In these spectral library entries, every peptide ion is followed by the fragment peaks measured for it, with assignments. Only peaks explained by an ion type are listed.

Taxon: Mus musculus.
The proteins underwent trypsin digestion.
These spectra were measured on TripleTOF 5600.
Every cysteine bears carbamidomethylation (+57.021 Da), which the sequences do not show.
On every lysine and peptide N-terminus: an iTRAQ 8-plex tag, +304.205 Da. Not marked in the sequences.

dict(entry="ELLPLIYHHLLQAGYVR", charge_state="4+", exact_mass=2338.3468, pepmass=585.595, masses=[110.070, 136.073, 158.092, 175.117, 183.147, 211.142, 251.150, 257.160, 275.125, 324.226, 370.206, 406.257, 414.210, 434.251, 494.263, 519.346, 547.343, 565.313, 624.348, 632.418, 660.423, 676.334, 693.362, 806.452, 919.532, 1056.597, 1193.670, 1356.733], heights=[338, 156, 52, 123, 219, 229, 104, 71, 95, 104, 104, 83, 76, 1000, 68, 154, 583, 95, 71, 85, 152, 81, 90, 360, 223, 362, 61, 85], annotation=["imm(H)", "imm(Y)", "y1-NH3", "y1", "internal-LP-CO", "internal-LP", "internal-HL", "y2-NH3", "internal-HH", "internal-LLP", "internal-LQAG", "a1", "internal-IYH", "b1", "y4", "a2", "b2", "y5", "internal-PLIYH", "a3", "b3", "y6-NH3", "y6", "y7", "y8", "y9", "y10", "y11"])
Match confidence: 99%

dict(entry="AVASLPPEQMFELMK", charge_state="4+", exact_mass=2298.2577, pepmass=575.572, masses=[104.050, 227.100, 305.210, 324.154, 348.255, 355.162, 376.247, 447.319, 451.317, 452.211, 475.312, 546.355, 582.356, 605.391, 615.374, 633.383, 695.442, 728.459, 730.318, 746.471, 1553.807], heights=[94, 190, 165, 153, 75, 347, 1000, 180, 547, 395, 595, 410, 302, 86, 519, 409, 114, 229, 100, 219, 80], annotation=["imm(M)", "internal-PE", "cleaved tag", "internal-PPE", "a1", "internal-PEQ", "b1", "a2", "y1", "internal-PPEQ", "b2", "b3", "y2", "a4", "b4-H2O", "b4", "y3", "b5-H2O", "internal-PPEQMF", "b5", "y10"])
Match confidence: 99%

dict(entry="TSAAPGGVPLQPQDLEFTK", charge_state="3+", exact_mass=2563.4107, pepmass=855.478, masses=[155.081, 183.149, 211.143, 212.102, 226.117, 339.204, 341.145, 406.258, 451.312, 475.282, 493.290, 536.329, 546.320, 552.359, 564.328, 583.268, 607.372, 617.353, 635.366, 699.432, 789.428, 810.449, 828.467, 846.460, 941.560, 945.534, 1056.591, 1155.666, 1184.655, 1281.702, 1283.741], heights=[46, 321, 193, 94, 113, 333, 230, 95, 202, 118, 156, 114, 153, 205, 427, 65, 121, 93, 1000, 243, 59, 46, 109, 523, 129, 570, 97, 87, 53, 442, 121], annotation=["internal-PG", "internal-PL-CO", "internal-PL", "internal-PGG", "internal-QP", "internal-PLQ", "internal-PQD", "b1", "y1", "b2-H2O", "b2", "a3", "b3-H2O", "y2", "b3", "internal-PQDLE", "a4", "b4-H2O", "b4", "y3", "b6", "y11^2", "y4", "b7", "y5", "b8", "y6", "b10", "y7", "y8", "b11"])
Match confidence: 99%

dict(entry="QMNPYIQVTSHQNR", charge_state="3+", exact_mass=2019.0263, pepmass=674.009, masses=[104.054, 110.072, 136.077, 175.119, 246.087, 305.208, 400.193, 417.218, 433.265, 454.195, 536.306, 537.247, 554.273, 564.305, 624.288, 641.304, 650.348, 661.319, 678.352, 725.323, 742.351, 775.393, 824.397, 841.417, 910.463, 921.428, 938.459, 952.450, 969.472, 1051.541, 1082.554, 1179.603, 1245.628], heights=[100, 211, 84, 122, 142, 228, 93, 178, 1000, 80, 92, 84, 173, 477, 73, 283, 122, 105, 191, 88, 886, 169, 80, 594, 212, 97, 497, 210, 846, 181, 498, 104, 133], annotation=["imm(M)", "imm(H)", "imm(Y)", "y1", "internal-MN", "cleaved tag", "y3-NH3", "y3", "b1", "internal-TSHQ", "a2", "y4-NH3", "y4", "b2", "y5-NH3", "y5", "a3", "b3-NH3", "b3", "y6-NH3", "y6", "b4", "y7-NH3", "y7", "a5", "b5-NH3", "b5", "y8-NH3", "y8", "b6", "y9", "b7", "y10"])
Match confidence: 99%

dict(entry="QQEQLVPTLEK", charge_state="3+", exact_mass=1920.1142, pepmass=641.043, masses=[171.113, 199.108, 240.096, 258.108, 305.210, 386.168, 433.270, 446.275, 451.318, 533.331, 561.330, 562.350, 580.356, 662.374, 690.364, 693.441, 794.493, 818.428, 891.542, 931.508, 1030.589], heights=[85, 94, 93, 116, 194, 74, 781, 67, 455, 67, 368, 71, 210, 67, 309, 161, 145, 1000, 548, 330, 107], annotation=["internal-PT-CO", "internal-PT", "internal-QE-H2O", "internal-QE", "cleaved tag", "internal-QEQ", "b1", "y5^2", "y1", "a2", "b2", "y2-H2O", "y2", "a3", "b3", "y3", "y4", "b4", "y5", "b5", "b6"])
Match confidence: 99%